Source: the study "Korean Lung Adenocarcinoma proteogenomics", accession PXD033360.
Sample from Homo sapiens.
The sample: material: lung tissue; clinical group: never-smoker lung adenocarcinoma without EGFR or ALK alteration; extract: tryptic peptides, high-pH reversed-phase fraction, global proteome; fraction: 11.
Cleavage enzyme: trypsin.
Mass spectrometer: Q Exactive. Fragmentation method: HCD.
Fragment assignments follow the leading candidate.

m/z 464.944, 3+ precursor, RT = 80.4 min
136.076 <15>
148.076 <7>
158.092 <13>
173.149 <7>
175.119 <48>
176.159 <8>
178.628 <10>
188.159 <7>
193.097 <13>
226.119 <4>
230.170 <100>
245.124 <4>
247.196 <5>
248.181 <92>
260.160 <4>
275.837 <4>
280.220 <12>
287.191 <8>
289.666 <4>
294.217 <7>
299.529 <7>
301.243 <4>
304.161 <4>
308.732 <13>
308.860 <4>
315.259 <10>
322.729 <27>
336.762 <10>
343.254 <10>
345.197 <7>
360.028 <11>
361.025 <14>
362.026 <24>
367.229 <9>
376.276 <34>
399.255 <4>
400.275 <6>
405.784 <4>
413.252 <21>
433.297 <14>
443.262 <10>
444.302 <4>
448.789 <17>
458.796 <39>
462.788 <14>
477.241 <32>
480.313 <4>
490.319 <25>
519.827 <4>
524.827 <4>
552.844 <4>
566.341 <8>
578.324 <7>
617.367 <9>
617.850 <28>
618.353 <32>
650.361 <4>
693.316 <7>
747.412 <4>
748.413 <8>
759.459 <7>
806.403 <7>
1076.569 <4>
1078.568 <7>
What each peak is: 230.17 = cleaved tag | 175.12 = y1 | 458.80 = b4^2 | 477.24 = y4 | 158.09 = y1-NH3 | 566.34 = b6^2 | 693.32 = y6 | 806.40 = y7 | 294.22 = b1^2 | 245.12 = y2-NH3
Best match: [+229.1629]-K[+229.1629]ITDTNSR 98%
Formula: C53[13C]8H107N15[15N]2O19
Theoretical neutral mass: 1391.8138 Da
Share of listed intensity explained: 29%
Bonds covered: 5 of 7
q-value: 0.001
Organism: Homo sapiens
Observed mass: 1391.810 Da